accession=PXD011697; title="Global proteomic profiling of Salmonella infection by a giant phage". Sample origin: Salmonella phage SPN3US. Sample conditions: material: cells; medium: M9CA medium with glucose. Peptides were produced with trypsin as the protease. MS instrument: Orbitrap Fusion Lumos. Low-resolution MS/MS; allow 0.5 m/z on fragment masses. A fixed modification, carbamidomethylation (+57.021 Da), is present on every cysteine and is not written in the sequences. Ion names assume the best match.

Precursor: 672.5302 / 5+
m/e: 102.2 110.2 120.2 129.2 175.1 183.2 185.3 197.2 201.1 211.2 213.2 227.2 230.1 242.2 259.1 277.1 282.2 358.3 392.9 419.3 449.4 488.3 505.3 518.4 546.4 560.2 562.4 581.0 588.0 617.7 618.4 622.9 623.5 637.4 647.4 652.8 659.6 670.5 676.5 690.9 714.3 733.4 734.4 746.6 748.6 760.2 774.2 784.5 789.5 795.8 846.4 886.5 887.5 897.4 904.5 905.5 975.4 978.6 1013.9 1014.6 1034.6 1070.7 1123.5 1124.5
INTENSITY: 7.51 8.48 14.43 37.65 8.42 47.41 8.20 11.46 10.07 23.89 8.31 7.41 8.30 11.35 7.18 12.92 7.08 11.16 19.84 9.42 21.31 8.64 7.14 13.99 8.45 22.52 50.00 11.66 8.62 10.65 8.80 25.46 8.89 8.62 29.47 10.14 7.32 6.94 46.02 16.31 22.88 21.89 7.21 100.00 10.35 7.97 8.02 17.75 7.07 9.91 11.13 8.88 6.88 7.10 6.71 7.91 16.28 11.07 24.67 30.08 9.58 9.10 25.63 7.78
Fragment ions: y1 +R 175.1, y4 +ETL 518.4, y5 +E 647.4, y6 +H 784.5, y6(2+) 392.9, y7 +L 897.4, y7(2+) 449.4, y9 +PE 1123.5, y11(2+) +KE 690.9, y12(2+) +D 748.6, y15(2+) +EW[Dioxidation]L 978.6, y15(3+) 652.8, y16(2+) +A 1013.9, y16(3+) 676.5, y17(2+) +I 1070.7, y17(3+) 714.3, y18(3+) +P 746.6, b2 +LK 242.2, b5 +NDF 618.4, b6 +D 733.4, b7 +L 846.4, b8 +E 975.4, b8(2+) 488.3, imm H 110.2, imm F 120.2, b6 isotope 734.4, y9 isotope 1124.5
Peptide: LKNDFDLEM[Oxidation]PIAEW[Dioxidation]LDKEPELHEETLR
Match confidence: 85%
Modifications: oxidation on M9 and dioxidation on W14 | Theoretical neutral mass: 3357.6075 Da | Mass error: +2.1 ppm | Intensity explained: 51% | Backbone bonds with an ion: 17 of 26 | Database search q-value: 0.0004 | Stretches of unproven order: L1-K2, N3-F5, E13-L15, K17-E18, P19-E20, E24-L26